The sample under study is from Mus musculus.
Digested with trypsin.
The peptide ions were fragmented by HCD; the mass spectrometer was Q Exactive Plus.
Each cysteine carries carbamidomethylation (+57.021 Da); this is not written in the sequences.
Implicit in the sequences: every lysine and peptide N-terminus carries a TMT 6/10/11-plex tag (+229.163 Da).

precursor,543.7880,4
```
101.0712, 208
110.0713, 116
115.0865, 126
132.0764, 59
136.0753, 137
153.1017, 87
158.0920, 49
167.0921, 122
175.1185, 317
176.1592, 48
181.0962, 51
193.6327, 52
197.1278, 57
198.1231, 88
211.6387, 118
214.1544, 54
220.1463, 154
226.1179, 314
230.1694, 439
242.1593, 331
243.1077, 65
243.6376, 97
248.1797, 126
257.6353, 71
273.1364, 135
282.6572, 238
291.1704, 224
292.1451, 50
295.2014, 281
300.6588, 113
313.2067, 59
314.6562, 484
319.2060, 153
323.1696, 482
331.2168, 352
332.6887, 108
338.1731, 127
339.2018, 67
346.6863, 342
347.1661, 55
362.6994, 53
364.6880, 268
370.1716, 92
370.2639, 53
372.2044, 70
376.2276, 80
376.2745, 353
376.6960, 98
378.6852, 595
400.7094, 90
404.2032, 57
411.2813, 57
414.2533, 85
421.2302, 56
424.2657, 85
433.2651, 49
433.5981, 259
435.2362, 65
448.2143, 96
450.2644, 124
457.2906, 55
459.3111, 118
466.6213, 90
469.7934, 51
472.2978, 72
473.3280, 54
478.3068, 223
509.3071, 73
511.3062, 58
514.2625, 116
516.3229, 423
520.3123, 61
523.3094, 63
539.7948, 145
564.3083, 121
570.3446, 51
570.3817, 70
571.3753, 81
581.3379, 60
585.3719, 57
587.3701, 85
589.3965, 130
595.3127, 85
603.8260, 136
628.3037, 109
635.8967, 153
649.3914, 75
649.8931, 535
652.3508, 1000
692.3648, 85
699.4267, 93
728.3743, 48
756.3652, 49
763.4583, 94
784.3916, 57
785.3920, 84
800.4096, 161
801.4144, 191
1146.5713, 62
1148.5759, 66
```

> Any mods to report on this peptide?
Yes, the following: oxidation on M1.

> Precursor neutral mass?
2171.123 Da, obtained as 4 × (m/z − 1.00728).

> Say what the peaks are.
immonium Q at 101.0712, immonium H at 110.0713, y1-NH3 at 158.0920, y1 at 175.1185, intact tag at 230.1694, b2^2+ at 257.6353, y3^2+ at 295.2014, b3^2+ at 314.6562, int(QIP) at 339.2018, b4-NH3^2+ at 370.1716, b4^2+ at 378.6852, b2-CH4SO at 450.2644, b2 at 514.2625, y7^2+ at 539.7948, b3-CH4SO at 564.3083, y3 at 589.3965, b8-H2O^2+ at 595.3127, y8^2+ at 603.8260, b3 at 628.3037, y9^2+ at 652.3508, b4-CH4SO at 692.3648, b4 at 756.3652

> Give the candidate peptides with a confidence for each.
1) M(ox)HNQIPQITCDGKR - 0.99

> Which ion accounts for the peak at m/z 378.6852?
You are looking at b4^2+ at m/z 378.6852, which corresponds to the first 4 residues (MHNQ), charge 2+.

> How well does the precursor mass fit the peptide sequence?
theoretical_mz=543.7909; error=-5.3 ppm.